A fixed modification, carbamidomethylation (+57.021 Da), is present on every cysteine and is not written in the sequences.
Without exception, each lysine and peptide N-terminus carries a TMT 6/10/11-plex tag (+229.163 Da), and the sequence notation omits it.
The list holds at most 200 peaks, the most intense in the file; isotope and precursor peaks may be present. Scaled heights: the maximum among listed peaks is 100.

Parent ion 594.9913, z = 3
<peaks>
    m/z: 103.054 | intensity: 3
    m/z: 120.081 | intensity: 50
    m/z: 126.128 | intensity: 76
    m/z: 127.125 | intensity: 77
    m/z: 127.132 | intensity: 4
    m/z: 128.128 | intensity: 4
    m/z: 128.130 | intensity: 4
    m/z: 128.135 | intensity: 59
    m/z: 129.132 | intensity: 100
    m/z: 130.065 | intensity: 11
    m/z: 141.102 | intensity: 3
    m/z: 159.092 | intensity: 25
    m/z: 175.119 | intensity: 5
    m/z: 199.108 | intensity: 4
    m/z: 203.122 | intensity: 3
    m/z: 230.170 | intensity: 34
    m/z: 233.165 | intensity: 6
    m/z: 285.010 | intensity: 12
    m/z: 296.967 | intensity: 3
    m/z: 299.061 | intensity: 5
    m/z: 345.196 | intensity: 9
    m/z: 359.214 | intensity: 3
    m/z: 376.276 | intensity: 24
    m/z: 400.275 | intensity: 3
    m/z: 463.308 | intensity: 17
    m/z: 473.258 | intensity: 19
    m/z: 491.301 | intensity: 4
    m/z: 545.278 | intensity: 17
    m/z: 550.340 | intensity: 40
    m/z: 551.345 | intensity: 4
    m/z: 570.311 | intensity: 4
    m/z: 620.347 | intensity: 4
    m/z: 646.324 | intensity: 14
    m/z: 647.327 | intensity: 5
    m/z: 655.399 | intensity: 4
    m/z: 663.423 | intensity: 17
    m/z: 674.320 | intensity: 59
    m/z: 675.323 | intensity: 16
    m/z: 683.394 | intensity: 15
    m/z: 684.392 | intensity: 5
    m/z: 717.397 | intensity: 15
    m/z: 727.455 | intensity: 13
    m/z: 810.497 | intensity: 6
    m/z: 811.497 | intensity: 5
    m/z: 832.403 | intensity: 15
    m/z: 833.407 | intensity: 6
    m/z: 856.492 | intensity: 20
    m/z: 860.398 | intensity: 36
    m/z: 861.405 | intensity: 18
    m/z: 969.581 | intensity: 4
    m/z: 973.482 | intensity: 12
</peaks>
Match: EGEEWIFLSSK
Estimated probability: 99%
Mods: only the fixed ones
Elemental formula: C77[13C]8H129N15[15N]2O24
Matched intensity: 81%
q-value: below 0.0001
Order taken from the database: G2-E3
Ions assigned: 376.28: y1 | 463.31: y2 | 550.34: y3 | 663.42: y4 | 810.50: y5 | 359.21: b1 | 545.28: b3 | 674.32: b4 | 860.40: b5 | 973.48: b6 | 646.32: a4 | 832.40: a5 | 120.08: immonium F | 159.09: immonium W | 230.17: intact tag | 126.13: reporter | 127.13: reporter | 127.13: reporter | 128.13: reporter | 128.13: reporter | 128.14: reporter | 129.13: reporter | 551.35: y3 isotope | 647.33: a4 isotope | 675.32: b4 isotope | 811.50: y5 isotope | 833.41: a5 isotope | 861.41: b5 isotope
Probable co-eluting peptide: IGLVDELVPEDK [z=3] - 400.28: b2 | 491.30: y2 | 620.35: y3 | 717.40: y4 | 727.46: b5 | 856.49: b6 | 969.58: b7

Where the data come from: Species of origin: Danio rerio. Conditions of this sample: material: testis; time: 21 days exposure. Protein cleavage by trypsin. The data come from Q Exactive.